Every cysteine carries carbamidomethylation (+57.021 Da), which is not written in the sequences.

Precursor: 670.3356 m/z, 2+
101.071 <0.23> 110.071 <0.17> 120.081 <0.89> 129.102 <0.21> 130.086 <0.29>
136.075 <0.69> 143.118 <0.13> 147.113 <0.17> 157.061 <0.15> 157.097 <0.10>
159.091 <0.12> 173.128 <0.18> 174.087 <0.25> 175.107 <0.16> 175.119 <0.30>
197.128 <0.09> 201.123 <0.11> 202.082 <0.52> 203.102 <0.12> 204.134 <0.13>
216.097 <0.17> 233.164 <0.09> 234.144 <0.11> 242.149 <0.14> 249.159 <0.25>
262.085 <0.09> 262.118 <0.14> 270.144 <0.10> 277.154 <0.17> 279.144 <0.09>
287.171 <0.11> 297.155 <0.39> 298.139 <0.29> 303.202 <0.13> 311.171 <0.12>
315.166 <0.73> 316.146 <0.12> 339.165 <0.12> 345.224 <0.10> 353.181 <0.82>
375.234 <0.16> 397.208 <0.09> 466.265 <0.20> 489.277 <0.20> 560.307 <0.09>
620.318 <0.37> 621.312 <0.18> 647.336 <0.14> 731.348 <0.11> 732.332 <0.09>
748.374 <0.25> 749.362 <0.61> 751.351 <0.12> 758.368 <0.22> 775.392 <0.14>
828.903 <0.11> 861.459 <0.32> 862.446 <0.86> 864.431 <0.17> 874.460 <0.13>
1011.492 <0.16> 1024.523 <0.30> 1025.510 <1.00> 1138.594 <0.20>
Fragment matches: 136.08 = immonium Y, 173.13 = int. SL-28, 174.09 = a2, 175.12 = y1, 201.12 = int. SL, 202.08 = b2, 249.16 = int. LY-28, 277.15 = int. LY, 287.17 = a3, 297.16 = b3-18, 298.14 = b3-17, 315.17 = b3, 375.23 = y3, 489.28 = y4, 620.32 = y5, 731.35 = y6-18, 732.33 = y6-17, 749.36 = y6, 862.45 = y7, 1025.51 = y8, 1138.59 = y9
Best hit: NSLYLQ[+0.9840]MNSLR
ID confidence: confident, 98%
Modifications: deamidation on Q6
Calculated mass: 1338.6602 Da
Share of listed intensity explained: 49%
Precursor neutral mass: 1338.657 Da

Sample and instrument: Organism(s): Homo sapiens. Sample details: material: serum antibodies; extract: desmoglein affinity column unbound fraction; method: LC-MS/MS, Q Exactive Plus. Peptides were generated by digestion with trypsin. Fragmentation by HCD.